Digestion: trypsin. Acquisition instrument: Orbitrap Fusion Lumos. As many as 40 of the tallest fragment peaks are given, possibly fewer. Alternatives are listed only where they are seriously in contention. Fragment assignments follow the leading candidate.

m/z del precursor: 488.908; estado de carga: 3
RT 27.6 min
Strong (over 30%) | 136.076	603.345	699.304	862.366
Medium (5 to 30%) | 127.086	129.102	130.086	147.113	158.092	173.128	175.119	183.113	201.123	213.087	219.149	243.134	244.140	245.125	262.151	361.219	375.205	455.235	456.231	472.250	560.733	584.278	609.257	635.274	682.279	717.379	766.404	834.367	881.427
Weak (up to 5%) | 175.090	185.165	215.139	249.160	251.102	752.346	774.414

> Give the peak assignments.
| m/z | ion |
|---|---|
| 175.119 | y1 |
| 262.151 | y2 |
| 361.219 | y3 |
| 603.345 | y5 |
| 766.404 | y6 |
| 881.427 | y7 |
| 244.140 | b2 |
| 455.235 | b4 |
| 584.278 | b5 |
| 699.304 | b6 |
| 862.366 | b7 |
| 158.092 | y1-NH3 |
| 245.125 | y2-NH3 |
| 472.250 | y4-H2O |
| 682.279 | b6-NH3 |
| 834.367 | a7 |
| 215.139 | internal IE-CO |
| 243.134 | internal IE |
| 136.076 | imm Y |

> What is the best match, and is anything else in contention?
RSPNEDYIEVSR
Confidence in the match: 0.99

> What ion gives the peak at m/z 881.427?
m/z 881.427 corresponds to y7, i.e. the last 7 residues (DYIEVSR), charge 1+.